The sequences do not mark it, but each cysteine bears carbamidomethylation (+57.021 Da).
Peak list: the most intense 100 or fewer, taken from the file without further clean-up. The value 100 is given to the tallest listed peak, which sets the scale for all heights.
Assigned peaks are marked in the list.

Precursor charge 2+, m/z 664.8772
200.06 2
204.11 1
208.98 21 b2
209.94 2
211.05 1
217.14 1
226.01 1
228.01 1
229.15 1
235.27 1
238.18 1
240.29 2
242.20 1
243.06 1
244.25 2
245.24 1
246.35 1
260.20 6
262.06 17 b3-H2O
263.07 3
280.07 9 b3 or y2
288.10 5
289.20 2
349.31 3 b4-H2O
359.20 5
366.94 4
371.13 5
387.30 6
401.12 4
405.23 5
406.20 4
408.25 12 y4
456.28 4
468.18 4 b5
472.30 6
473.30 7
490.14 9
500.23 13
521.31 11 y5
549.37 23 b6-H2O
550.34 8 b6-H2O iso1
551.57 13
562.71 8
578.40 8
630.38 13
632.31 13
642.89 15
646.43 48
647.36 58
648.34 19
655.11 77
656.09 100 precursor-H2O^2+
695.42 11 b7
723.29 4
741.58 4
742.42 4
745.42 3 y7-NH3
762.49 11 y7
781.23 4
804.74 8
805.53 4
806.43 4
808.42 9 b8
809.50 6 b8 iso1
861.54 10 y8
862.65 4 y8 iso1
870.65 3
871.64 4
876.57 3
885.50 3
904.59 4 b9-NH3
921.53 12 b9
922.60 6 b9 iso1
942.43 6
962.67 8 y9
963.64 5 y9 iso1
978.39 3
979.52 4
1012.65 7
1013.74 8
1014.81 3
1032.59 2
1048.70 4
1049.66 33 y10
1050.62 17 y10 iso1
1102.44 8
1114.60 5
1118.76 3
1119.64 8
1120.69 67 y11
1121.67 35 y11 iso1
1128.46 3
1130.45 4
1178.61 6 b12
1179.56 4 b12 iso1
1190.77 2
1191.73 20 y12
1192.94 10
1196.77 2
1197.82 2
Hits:
* HAASTVQILGAEK(+4.03) - firm, 99%
Molecular formula: C57H93[2H]4N17O19; Mass error: +0.1 ppm; Intensity explained: 48%; Protein match: Nucleolar protein 58 (NOP58, Q9Y2X3); Species: Homo sapiens; Stretches of unproven order: G10-E12

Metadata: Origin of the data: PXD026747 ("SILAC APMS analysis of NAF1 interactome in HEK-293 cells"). Sample source (organism): Homo sapiens. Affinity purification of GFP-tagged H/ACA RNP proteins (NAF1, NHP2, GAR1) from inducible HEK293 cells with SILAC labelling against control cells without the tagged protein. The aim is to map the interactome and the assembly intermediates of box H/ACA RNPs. Experimental condition: strain: Flp-In T-REx 293; material: cells; time: 3 h induction. The peptides come from proteins digested with trypsin. Acquisition was done on LTQ Orbitrap Elite. Expect fragment mass errors of up to 0.5 m/z.